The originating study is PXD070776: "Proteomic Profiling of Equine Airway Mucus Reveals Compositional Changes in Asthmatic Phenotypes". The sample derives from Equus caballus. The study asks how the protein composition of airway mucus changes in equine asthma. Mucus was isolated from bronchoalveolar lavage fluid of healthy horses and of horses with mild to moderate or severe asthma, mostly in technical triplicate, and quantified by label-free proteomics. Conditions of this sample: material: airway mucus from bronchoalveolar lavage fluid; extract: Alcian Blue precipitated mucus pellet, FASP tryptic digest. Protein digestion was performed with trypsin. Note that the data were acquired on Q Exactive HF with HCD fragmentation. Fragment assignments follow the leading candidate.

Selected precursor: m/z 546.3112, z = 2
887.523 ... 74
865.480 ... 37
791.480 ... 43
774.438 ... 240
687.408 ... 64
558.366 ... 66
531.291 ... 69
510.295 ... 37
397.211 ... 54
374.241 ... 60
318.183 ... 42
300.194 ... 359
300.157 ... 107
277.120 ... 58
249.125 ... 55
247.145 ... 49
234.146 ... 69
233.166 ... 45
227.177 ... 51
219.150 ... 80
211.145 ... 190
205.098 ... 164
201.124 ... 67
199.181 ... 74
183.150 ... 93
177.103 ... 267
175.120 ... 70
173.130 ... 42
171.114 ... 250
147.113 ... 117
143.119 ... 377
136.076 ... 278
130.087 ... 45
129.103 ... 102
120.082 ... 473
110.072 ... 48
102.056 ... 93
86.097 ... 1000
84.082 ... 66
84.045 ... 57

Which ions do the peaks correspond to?
y1 +K = 147.11; y3 +NL = 374.24; y5 +AL = 558.37; y6 +E = 687.41; y7 +S = 774.44; y8 +L = 887.52; b2 +GF = 205.10; b3 +L = 318.18; y1-H2O = 129.10; y1-NH3 = 130.09; a2 = 177.10; int(LS-CO) = 173.13; int(LS) = 201.12; imm. E-H2O = 84.05; imm. K-NH3 = 84.08; imm. L/I = 86.10; imm. E = 102.06; imm. F = 120.08

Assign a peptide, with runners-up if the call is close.
GFLSEALNLK
Chance of being right: 0.99

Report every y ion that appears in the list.
y1, y3, y5, y6, y7 and y8.

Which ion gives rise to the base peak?
That peak, m/z 86.097, is imm. L/I: the immonium ion of leucine or isoleucine.

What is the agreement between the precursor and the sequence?
The calculated value is m/z 546.3084, and the resulting error is +5.1 ppm.